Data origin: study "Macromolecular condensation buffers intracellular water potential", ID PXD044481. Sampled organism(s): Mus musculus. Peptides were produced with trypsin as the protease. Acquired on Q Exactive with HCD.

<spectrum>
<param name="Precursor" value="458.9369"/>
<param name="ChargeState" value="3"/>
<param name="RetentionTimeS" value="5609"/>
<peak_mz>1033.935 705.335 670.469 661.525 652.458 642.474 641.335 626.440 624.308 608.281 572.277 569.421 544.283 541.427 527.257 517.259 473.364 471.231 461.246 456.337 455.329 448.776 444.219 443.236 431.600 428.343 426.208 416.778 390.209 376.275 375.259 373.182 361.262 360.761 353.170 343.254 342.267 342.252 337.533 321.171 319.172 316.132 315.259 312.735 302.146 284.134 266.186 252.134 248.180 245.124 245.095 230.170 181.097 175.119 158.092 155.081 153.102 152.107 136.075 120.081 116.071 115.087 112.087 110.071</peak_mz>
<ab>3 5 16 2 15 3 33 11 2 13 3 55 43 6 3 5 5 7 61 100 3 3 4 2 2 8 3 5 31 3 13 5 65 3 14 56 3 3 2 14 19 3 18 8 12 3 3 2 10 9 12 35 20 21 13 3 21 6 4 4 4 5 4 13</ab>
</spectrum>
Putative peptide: [TMT6plex]-ILLTPM[Oxidation]AAGSR (0.99)
Formula: C57[13C]4H108N15[15N]O17S; Bonds covered: 9 of 10; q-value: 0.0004; Source protein: Collagen alpha-1(XII) chain (Col12a1, Q60847); Position in protein: 366-376; Observed mass: 1373.789 Da; Residues whose order the peaks leave open: G9-S10
Annotation: {"b2": 456.337, "y5": 461.246, "b1": 343.254, "b3": 569.421, "y6-CH4SO": 544.283, "cleaved tag": 230.170, "y7-CH4SO": 641.335, "y4": 390.209, "y1": 175.119, "y3": 319.172, "a1": 315.259, "b4": 670.469, "b4-H2O": 652.458, "y7++": 353.170, "y7-CH4SO++": 321.171, "y6": 608.281, "y1-NH3": 158.092, "int(PM[Oxidation])": 245.095, "y3-NH3": 302.146, "y2-NH3": 245.124, "a2": 428.343, "a3": 541.427, "y7": 705.335, "y4-NH3": 373.182, "Imm-R-NH3": 112.087, "y5-NH3": 444.219, "a4": 642.474, "int(PM[Oxidation]A)": 316.132, "y5-H2O": 443.236}